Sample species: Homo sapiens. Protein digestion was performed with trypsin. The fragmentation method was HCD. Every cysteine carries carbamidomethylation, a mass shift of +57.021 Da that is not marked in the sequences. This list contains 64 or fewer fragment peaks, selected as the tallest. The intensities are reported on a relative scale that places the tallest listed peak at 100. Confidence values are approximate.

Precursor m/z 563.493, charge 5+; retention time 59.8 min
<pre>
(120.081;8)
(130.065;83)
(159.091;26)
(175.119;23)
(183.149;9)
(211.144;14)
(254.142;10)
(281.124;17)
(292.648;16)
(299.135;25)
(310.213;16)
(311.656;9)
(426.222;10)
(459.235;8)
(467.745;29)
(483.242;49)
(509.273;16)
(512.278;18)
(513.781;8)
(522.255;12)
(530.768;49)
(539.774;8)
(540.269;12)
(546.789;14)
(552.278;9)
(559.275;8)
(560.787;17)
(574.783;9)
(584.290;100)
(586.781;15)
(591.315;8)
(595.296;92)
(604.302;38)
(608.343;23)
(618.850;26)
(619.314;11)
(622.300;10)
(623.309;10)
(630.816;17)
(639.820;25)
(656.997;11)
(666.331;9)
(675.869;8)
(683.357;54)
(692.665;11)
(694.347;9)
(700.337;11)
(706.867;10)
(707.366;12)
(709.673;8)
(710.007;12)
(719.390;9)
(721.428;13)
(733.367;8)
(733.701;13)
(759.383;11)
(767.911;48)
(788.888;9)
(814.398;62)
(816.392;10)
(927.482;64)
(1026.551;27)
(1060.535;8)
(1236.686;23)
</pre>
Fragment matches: immonium W 159.091, y1 175.119, int(PL-28) 183.149, int(PL) 211.144, int(PSN-18) 281.124, y5^2 292.648, int(PSN) 299.135, int(PLV) 310.213, y3 426.222, b9-18^2 459.235, y4 483.242, int(PSNPL) 509.273, y14^3 512.278, y9^2 513.781, b10-18^2 552.278, b5-18 559.275, y5 584.290, int(PSNPLV) 608.343, y11^2 618.850, y6-17 666.331, y12^2 675.869, y6 683.357, y13^2 719.390, b7-18 759.383, y14^2 767.911, y7 814.398, y8 927.482, y9 1026.551, y11 1236.686
Call: [Acetyl]-GSRPHSLTGWSAPSNPLVIMVTGNHR
Estimated confidence: strong
Formula: C122H193N39O36S
Calculated monoisotopic mass: 2812.4191 Da
Share of listed intensity explained: 54%
From protein: Killer cell immunoglobulin-like receptor 3DL2 (KIR3DL2, P43630)
Position in protein: 97-122
Species: Homo sapiens